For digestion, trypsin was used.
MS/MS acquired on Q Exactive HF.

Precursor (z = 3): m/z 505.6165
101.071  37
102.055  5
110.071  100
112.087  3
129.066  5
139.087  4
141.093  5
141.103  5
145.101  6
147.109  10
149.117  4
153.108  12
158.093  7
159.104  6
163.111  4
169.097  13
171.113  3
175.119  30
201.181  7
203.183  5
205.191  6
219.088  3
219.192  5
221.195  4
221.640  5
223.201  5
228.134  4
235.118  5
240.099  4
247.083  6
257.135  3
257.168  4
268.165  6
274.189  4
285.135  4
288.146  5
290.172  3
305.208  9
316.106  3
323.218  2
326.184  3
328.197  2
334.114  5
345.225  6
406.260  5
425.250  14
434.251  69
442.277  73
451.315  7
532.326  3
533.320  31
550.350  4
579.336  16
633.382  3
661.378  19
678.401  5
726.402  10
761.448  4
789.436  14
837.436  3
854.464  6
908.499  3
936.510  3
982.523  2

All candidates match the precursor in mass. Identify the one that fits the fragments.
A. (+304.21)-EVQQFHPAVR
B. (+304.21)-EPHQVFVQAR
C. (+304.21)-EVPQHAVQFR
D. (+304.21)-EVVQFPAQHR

A = (+304.21)-EVQQFHPAVR. Match counts for b and y ions: 15 for A, 2 for B, 4 for C and 4 for D.

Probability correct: 99%
Marked peaks: 110.071 [imm. H] | 442.277 [y4] | 434.251 [b1] | 101.071 [imm. Q] | 533.320 [b2] | 175.119 [y1] | 661.378 [b3] | 579.336 [y5] | 789.436 [b4] | 425.250 [y4-NH3] | 169.097 [internal-PA] | 726.402 [y6] | 158.093 [y1-NH3] | 345.225 [y3] | 854.464 [y7] | 268.165 [internal-PAV] | 141.103 [internal-PA-CO] | 102.055 [imm. E] | 221.640 [y4++] | 406.260 [a1] | 235.118 [internal-HP] | 285.135 [internal-FH] | 228.134 [internal-VQ] | 274.189 [y2] | 761.448 [a4] | 112.087 [imm. R-NH3] | 171.113 [internal-AV] | 837.436 [y7-NH3] | 633.382 [a3] | 936.510 [b5] | 290.172 [y5++] | 982.523 [y8] | 328.197 [y3-NH3]